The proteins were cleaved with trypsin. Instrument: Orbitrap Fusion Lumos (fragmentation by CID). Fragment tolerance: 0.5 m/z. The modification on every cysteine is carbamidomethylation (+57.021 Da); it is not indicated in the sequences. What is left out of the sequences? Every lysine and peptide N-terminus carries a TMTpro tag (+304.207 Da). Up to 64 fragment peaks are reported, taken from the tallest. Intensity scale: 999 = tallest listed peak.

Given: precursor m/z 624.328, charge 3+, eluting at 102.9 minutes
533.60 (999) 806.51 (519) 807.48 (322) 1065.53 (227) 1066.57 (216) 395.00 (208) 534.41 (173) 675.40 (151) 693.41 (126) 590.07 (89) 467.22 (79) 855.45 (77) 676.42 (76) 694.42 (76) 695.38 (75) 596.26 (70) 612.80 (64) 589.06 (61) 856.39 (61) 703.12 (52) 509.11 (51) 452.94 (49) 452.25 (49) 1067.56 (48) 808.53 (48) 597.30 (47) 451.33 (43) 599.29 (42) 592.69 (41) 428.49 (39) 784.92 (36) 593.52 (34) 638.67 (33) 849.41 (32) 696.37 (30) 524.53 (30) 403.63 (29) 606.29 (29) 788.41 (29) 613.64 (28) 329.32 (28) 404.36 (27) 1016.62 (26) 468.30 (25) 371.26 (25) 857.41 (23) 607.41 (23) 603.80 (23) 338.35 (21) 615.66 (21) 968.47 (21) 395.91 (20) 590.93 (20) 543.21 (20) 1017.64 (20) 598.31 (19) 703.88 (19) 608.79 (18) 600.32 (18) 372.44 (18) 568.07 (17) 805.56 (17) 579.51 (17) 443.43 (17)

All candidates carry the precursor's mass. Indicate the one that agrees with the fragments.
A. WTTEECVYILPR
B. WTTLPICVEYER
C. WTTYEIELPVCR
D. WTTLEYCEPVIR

Candidate B, WTTLPICVEYER.

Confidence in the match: 99%
Interpreted peaks: 467.22 y3 | 468.30 y3 13C | 533.60 y8 2+ | 590.07 y9 2+ | 596.26 y4 | 675.40 b3-H2O | 676.42 b3-H2O 13C | 693.41 b3 | 806.51 b4 | 807.48 b4 13C | 855.45 y6 | 968.47 y7 | 1016.62 b6 | 1017.64 b6 13C | 1065.53 y8